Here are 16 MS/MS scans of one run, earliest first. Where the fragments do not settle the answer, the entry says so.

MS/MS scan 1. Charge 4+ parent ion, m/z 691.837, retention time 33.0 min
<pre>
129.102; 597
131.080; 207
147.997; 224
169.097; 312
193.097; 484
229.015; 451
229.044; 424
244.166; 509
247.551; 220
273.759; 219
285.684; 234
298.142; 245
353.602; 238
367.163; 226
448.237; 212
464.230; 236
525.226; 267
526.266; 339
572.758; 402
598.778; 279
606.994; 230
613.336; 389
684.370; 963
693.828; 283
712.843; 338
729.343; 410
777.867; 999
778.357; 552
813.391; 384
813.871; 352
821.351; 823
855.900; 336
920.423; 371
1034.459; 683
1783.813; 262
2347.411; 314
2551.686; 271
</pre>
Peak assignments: y2 +PK = 244.17, y13(2+) = 693.83, y14(2+) +A = 729.34, y15(2+) +P = 777.87, y16(2+) +A = 813.39, y18 +SA = 1783.81, b7 = 613.34, b8 +A = 684.37, y1-H2O = 129.10, b12-NH3(2+) = 526.27, int(PAE) = 298.14
Peptide call: KAAEAAAAPAESAAPAAGEEPSKEEGEPK (confidence 90%)

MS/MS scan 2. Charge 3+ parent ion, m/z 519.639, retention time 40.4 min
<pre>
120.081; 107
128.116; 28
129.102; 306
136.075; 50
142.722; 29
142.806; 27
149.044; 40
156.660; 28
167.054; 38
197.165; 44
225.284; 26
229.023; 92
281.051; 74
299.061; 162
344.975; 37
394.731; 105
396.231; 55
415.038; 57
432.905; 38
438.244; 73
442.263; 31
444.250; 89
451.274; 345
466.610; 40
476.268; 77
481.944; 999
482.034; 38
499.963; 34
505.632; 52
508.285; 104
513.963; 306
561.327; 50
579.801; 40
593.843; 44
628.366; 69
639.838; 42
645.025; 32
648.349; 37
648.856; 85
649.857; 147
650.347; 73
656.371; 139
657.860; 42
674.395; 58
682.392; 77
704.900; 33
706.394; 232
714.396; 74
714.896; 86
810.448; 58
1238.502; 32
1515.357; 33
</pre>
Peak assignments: y4 = 561.33, y5 +I = 674.40, y7(2+) +AR = 451.27, y9(2+) +RE = 593.84, y9(3+) = 396.23, y11(2+) +LE = 714.90, b5 = 656.37, b7(2+) +AR = 442.26, y10-NH3(2+) = 649.86, y11-NH3(2+) = 706.39, b10-NH3(2+) = 648.35, b11-NH3(2+) = 704.90, precursor-NH3(3+) = 513.96
Peptide call: KLEREARIC[+57.0215]RLL (confidence 90%)

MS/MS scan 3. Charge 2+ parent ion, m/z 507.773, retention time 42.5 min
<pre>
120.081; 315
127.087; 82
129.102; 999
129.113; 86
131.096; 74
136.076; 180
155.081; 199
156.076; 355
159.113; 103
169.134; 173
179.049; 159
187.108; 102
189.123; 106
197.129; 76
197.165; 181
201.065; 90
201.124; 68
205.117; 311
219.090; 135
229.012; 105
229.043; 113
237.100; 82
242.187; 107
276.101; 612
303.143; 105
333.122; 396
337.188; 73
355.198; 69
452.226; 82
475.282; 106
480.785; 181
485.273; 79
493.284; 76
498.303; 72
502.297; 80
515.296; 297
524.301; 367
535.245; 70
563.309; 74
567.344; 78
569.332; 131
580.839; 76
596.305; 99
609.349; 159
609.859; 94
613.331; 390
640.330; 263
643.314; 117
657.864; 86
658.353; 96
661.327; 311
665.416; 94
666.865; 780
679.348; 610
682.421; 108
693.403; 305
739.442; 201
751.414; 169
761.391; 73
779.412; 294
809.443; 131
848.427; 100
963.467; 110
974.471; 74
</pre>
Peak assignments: y1 +C[+57.0215] = 179.05, y2 +P = 276.10, y3 +G = 333.12, b4 = 498.30, b5 +A = 569.33, b6 +I = 682.42, b7 +G = 739.44
Peptide call: KQQLAIGPC[+57.0215] (confidence 90%)

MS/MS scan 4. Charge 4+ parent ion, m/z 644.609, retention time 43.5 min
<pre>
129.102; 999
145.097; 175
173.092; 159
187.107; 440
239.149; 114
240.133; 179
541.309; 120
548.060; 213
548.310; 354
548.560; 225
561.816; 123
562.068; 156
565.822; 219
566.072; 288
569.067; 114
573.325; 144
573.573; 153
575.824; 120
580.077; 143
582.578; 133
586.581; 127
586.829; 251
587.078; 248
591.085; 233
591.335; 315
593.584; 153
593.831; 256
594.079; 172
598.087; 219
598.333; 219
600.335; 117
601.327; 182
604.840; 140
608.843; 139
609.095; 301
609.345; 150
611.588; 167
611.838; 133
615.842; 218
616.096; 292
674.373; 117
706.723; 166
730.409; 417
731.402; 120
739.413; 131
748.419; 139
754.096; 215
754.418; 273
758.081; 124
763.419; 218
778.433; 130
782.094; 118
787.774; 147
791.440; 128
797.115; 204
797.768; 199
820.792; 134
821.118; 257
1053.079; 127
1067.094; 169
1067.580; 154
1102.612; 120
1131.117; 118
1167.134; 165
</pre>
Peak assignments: y2 +AP = 187.11, y20(2+) = 1067.09, b19(3+) = 706.72, b22(3+) +VTA = 797.12, b23(3+) +A = 820.79, y11-H2O(2+) = 575.82, y14-H2O(2+) = 731.40, b2-H2O = 239.15, b2-NH3 = 240.13
Peptide call: KQVSGPERTIPITREEKPAVTAAP (confidence 60%)

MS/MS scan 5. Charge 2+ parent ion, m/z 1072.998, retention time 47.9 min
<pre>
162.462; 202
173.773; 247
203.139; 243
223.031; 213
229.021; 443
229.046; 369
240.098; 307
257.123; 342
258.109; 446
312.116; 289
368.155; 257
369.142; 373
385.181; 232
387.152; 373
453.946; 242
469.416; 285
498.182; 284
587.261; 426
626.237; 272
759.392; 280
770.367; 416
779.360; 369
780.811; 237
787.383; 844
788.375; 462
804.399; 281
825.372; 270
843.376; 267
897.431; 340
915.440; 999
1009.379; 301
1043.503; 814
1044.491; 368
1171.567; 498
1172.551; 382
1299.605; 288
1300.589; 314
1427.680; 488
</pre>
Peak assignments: y2 +AL = 203.14, b5 = 587.26, b7 +SL = 787.38, b8 +Q = 915.44, b9 +Q = 1043.50, b10 +Q = 1171.57, b11 +Q = 1299.61, b12 +Q = 1427.68, b7-NH3 = 770.37, b8-H2O = 897.43, a7 = 759.39, int(EQE-H2O) = 369.14, int(QQQ) = 385.18, int(EQE) = 387.15
Peptide call: KEAEESLQQQQQEQEEAL (confidence 90%)

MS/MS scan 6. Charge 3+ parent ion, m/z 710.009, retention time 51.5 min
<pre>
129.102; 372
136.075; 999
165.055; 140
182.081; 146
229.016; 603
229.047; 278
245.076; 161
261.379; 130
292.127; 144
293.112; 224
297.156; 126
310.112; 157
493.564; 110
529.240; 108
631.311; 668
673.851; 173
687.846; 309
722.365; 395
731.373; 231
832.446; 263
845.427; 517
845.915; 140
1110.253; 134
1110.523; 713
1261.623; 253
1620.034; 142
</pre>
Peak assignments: y1 +Y = 182.08, b13 = 1261.62, b13(2+) = 631.31, b14(2+) +I = 687.85, b15(2+) +S = 731.37, b17(2+) +LD = 845.43, y2-H2O = 292.13, y2-NH3 = 293.11, b15-H2O(2+) = 722.37, int(DE) = 245.08, imm Y = 136.08
Peptide call: KRTGSNISGASSDISLDEQY (confidence 90%)

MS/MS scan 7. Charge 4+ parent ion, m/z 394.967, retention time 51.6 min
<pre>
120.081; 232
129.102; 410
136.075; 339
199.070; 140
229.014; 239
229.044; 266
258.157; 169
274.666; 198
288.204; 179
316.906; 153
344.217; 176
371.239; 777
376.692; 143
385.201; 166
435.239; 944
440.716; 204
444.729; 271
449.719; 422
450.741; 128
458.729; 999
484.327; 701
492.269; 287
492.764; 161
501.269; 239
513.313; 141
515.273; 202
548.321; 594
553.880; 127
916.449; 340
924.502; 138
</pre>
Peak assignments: y2 +RL = 288.20, y3 +M[+15.9949] = 435.24, y4 +L = 548.32, y4(2+) = 274.67, b8 = 916.45, b8(2+) = 458.73, b9(2+) +L = 515.27, y3-CH4SO = 371.24, y4-CH4SO = 484.33, b7-H2O(2+) = 385.20, b8-H2O(2+) = 449.72
Peptide call: KNRETASELLM[+15.9949]RL (confidence 90%)

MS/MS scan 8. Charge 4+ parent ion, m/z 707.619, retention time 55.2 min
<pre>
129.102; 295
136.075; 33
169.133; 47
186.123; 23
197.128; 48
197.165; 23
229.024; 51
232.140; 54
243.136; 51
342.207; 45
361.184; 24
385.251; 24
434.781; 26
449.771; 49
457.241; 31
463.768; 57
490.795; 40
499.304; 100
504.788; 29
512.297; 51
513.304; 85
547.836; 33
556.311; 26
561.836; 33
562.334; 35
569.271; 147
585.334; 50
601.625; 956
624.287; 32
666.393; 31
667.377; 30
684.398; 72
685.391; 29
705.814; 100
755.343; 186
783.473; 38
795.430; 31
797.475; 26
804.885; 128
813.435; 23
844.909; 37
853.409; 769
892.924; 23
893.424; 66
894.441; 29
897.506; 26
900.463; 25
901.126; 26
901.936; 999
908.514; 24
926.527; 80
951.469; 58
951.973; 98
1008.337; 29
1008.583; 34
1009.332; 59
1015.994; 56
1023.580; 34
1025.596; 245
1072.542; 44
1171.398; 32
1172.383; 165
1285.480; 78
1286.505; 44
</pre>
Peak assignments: y2 +GR = 232.14, y3 +E = 361.18, y10(2+) = 624.29, y11(2+) +Y = 705.81, y12(2+) +V = 755.34, y13(2+) +V = 804.89, y14(2+) +P = 853.41, y14(3+) = 569.27, y15(2+) +P = 901.94, y15(3+) = 601.63, y16(2+) +V = 951.47, y17(2+) +E = 1015.99, y18(2+) +L = 1072.54, y23(3+) = 900.46, b3 +KNV = 342.21, b4 +D = 457.24, b5 +K = 585.33, b6 +V = 684.40, b7 +L = 797.48, b8 +E = 926.53, b8(2+) = 463.77, b9 +V = 1025.60, b9(2+) = 513.30, b10(2+) +P = 561.84, y14-NH3(2+) = 844.91, y15-H2O(2+) = 892.92, y15-NH3(2+) = 893.42, b6-H2O = 666.39, b6-NH3 = 667.38, b8-H2O = 908.51, b9-NH3 = 1008.58, b9-NH3(2+) = 504.79, int(VP-CO) = 169.13, int(VP) = 197.13, int(LE) = 243.14, int(PPVVY) = 556.31, imm Y = 136.08, b10(2+)+i = 562.33, y16(2+)+i = 951.97
Peptide call: KNVDKVLEVPPVVYSRQEQEEEGR (confidence 99%)

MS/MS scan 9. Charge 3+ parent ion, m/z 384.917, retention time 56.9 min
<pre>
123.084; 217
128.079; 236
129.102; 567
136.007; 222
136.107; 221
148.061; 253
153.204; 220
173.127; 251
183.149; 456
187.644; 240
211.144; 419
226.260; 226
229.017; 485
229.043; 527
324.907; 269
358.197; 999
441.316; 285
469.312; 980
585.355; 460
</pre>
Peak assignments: y1 +E = 148.06, y3 +PL = 358.20, y5 +VK = 585.36, b4 = 469.31, a4 = 441.32
Peptide call: KLNLVVKPLE (confidence 90%)

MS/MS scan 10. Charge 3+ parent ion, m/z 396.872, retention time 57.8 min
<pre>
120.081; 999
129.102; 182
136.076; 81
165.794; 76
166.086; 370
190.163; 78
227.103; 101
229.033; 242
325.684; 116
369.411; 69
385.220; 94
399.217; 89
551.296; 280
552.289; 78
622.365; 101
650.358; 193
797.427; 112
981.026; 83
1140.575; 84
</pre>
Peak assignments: y1 +F = 166.09, b5 = 551.30, b6 +V = 650.36, b6(2+) = 325.68, b7 +F = 797.43, b7(2+) = 399.22, a6 = 622.37, int(PE) = 227.10, imm F = 120.08
Peptide call: KVEGHVFPEF (confidence 90%)

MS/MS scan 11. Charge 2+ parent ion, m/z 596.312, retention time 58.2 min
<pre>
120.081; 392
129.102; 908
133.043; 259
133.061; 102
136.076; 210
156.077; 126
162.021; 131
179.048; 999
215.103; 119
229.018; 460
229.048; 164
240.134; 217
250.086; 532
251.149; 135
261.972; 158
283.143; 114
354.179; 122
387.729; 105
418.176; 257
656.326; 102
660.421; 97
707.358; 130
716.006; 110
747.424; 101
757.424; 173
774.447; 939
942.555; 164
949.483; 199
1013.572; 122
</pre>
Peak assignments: y1 +C[+57.0215] = 179.05, y2 +A = 250.09, y4 +PA = 418.18, b7 = 774.45, b7(2+) = 387.73, b10 +PAA = 1013.57, b7-NH3 = 757.42, int(PAA) = 240.13, int(NPAA) = 354.18, imm F = 120.08, imm C(cam) = 133.04
Peptide call: KATVFLNPAAC[+57.0215] (confidence 90%)

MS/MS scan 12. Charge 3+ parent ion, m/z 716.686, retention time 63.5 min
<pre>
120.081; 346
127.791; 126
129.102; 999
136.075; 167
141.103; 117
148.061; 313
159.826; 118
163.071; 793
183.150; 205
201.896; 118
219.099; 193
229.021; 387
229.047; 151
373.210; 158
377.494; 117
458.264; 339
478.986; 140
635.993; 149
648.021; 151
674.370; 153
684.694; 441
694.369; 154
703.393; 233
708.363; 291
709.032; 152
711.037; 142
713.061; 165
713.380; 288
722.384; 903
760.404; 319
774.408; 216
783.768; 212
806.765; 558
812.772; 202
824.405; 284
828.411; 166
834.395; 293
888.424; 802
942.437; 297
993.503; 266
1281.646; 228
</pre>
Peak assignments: y2 +SG = 163.07, y4 +PL = 373.21, b4 = 458.26, b8 = 828.41, b9 +N = 942.44, b12 +PLE = 1281.65, b16(2+) = 888.42, b18(2+) +PL = 993.50
Peptide call: KTLDGPESNPLEVHEEPLSG (confidence 90%)

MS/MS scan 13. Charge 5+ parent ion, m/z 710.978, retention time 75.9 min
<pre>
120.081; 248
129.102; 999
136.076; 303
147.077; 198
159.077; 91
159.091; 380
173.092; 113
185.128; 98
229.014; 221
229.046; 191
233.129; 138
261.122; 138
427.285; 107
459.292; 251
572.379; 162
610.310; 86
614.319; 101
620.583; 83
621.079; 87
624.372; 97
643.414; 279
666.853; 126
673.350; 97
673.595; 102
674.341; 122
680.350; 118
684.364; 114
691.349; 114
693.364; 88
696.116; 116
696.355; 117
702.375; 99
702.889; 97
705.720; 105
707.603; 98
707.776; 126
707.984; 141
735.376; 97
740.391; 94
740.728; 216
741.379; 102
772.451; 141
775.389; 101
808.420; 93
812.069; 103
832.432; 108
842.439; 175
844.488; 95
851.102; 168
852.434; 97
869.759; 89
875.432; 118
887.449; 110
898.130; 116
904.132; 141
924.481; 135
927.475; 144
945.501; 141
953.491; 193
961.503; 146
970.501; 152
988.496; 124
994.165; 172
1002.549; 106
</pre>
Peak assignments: y2 +GA = 147.08, y5 +KAL = 459.29, y6 +I = 572.38, y7 +A = 643.41, y8 +E = 772.45, y14(2+) = 666.85, y19(2+) = 945.50, b13(2+) = 702.89, b17(2+) = 924.48, b20(3+) +GKW = 740.39, b16-NH3(2+) = 887.45, imm Y = 136.08, imm W = 159.09, b20(3+)+i = 740.73
Peptide call: KVLRGVEVTVGHEQEEGGKWPYAGTAEAIKALGA (confidence 90%)

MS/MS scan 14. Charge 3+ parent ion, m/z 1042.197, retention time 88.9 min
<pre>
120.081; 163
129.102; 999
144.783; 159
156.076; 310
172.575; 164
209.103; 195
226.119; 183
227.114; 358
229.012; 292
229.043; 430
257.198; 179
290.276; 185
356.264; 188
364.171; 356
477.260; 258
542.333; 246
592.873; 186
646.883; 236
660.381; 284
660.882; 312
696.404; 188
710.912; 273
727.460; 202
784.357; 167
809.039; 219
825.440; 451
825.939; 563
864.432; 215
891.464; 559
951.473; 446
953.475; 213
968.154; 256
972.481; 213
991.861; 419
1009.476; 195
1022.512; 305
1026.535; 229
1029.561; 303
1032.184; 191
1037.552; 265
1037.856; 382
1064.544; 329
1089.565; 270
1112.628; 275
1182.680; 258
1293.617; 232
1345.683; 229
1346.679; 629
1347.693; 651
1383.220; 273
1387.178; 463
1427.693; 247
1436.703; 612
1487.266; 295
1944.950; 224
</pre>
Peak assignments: y1 +H = 156.08, y2 +A = 227.11, y3 +H = 364.17, y4 +L = 477.26, y13 = 1345.68, b2 +KK = 257.20, b2(2+) = 129.10, b3 +V = 356.26, b5 +AD = 542.33, b12 = 1182.68, b13(2+) +H = 660.38, y2-H2O = 209.10, b20-H2O(2+) = 1022.51, b13(2+)+i = 660.88
Peptide call: KKVADALTNAVAHVDDMPNALSALSDLHAH (confidence 90%)

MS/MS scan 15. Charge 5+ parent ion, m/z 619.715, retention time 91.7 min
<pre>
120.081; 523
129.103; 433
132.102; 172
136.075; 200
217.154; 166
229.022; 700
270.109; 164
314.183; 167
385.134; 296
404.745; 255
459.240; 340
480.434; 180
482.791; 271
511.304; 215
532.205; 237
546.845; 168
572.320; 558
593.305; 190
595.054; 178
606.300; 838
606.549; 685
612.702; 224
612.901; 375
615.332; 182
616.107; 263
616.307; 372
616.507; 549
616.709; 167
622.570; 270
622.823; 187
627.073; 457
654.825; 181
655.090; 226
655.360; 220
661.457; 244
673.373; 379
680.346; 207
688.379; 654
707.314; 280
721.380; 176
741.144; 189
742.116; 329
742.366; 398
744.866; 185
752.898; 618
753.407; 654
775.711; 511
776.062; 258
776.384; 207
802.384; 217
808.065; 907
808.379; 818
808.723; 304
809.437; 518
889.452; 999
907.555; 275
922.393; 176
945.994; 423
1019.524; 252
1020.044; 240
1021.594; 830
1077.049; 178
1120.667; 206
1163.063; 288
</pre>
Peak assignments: y11(2+) = 688.38, y12(2+) +E = 752.90, y13(2+) +L = 809.44, y14(2+) +C[+57.0215] = 889.45, y14(3+) = 593.31, y15(2+) +L = 945.99, y16(2+) +F = 1019.52, y17(2+) +D = 1077.05, y19(2+) +GD = 1163.06, y19(3+) = 775.71, y20(3+) +P = 808.07, b4 = 459.24, b5 +L = 572.32, b6 +T = 673.37, b6-H2O = 655.36, b7-NH3 = 753.41, precursor-H2O(5+) = 616.11, precursor-NH3(5+) = 616.31, int(PGD) = 270.11, int(PGDD) = 385.13, int(PGDDF) = 532.21, imm F = 120.08, precursor-NH3(5+)+i = 616.51, precursor-NH3(5+)+2i = 616.71
Peptide call: KC[+57.0215]GILTPGDDFLC[+57.0215]LEGKEFNRLIRNE (confidence 90%)

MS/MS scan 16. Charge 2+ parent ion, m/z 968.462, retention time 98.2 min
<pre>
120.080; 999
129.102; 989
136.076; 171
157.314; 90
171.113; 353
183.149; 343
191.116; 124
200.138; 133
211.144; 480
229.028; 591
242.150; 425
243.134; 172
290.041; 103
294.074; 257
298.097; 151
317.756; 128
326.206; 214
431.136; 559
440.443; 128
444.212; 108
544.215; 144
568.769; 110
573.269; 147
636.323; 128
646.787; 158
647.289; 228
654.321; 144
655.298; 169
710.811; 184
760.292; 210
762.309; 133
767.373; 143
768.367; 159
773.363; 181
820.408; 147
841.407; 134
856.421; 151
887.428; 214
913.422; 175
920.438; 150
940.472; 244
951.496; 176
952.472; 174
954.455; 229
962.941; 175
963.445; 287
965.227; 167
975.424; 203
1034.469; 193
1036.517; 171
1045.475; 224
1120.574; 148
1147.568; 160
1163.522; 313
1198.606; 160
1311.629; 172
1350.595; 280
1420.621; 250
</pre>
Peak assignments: b4 = 444.21, b7 +ESL = 773.36, b9 +NF = 1034.47, b10 +E = 1163.52, b11(2+) +E = 646.79, b12 +Q = 1420.62, b12(2+) = 710.81, b10-H2O(2+) = 573.27, imm F = 120.08, b11(2+)+i = 647.29
Peptide call: KEADESLNFEEQILEAA (confidence 90%)

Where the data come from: This one is from Homo sapiens. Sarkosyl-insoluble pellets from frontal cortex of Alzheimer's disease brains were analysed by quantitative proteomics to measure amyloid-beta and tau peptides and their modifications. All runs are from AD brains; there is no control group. The sample: material: frontal cortex; clinical group: Alzheimer's disease. For digestion, Lys-N was used. Note that the data were acquired on Orbitrap Eclipse with HCD fragmentation.